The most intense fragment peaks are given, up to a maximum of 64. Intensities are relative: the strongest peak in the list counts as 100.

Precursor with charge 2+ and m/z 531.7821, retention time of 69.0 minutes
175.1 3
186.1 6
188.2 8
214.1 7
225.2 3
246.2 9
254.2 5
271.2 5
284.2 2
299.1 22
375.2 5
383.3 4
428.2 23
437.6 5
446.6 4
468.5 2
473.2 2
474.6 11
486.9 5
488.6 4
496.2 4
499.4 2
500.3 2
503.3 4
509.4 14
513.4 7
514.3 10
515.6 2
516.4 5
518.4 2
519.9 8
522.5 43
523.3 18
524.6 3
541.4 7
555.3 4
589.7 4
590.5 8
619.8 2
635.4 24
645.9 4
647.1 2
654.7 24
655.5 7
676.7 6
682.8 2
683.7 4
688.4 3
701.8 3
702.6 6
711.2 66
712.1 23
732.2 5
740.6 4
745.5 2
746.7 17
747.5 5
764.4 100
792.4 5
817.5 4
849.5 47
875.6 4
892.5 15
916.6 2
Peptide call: (+57.02)-IQEIFEAR (0.80) or another sequence or form (0.20)
Peak assignments:
175.1 3 y(1)
186.1 6 ?
188.2 8 ?
214.1 7 ?
225.2 3 ?
246.2 9 y(2)
254.2 5 ?
271.2 5 a(2)
284.2 2 ?
299.1 22 b(2)
375.2 5 y(3)
383.3 4 ?
428.2 23 b(3)
437.6 5 ?
446.6 4 ?
468.5 2 ?
473.2 2 ?
474.6 11 ?
486.9 5 ?
488.6 4 ?
496.2 4 ?
499.4 2 ?
500.3 2 ?
503.3 4 ?
509.4 14 ?
513.4 7 a(4)
514.3 10 ?
515.6 2 ?
516.4 5 ?
518.4 2 ?
519.9 8 ?
522.5 43 ?
523.3 18 ?
524.6 3 ?
541.4 7 b(4)
555.3 4 ?
589.7 4 ?
590.5 8 ?
619.8 2 ?
635.4 24 y(5)
645.9 4 ?
647.1 2 ?
654.7 24 ?
655.5 7 ?
676.7 6 ?
682.8 2 ?
683.7 4 ?
688.4 3 b(5)
701.8 3 ?
702.6 6 ?
711.2 66 ?
712.1 23 ?
732.2 5 ?
740.6 4 ?
745.5 2 ?
746.7 17 ?
747.5 5 y(6)-NH3
764.4 100 y(6)
792.4 5 ?
817.5 4 b(6)
849.5 47 ?
875.6 4 y(7)-NH3
892.5 15 y(7)
916.6 2 ?

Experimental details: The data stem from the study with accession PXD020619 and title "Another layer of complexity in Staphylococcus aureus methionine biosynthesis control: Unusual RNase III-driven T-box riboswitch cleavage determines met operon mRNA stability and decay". The sample comes from Staphylococcus aureus subsp. aureus str. Newman. Proteins were subjected to digestion with trypsin. Fragmentation technique: CID. Expect fragment mass errors of up to 0.5 m/z.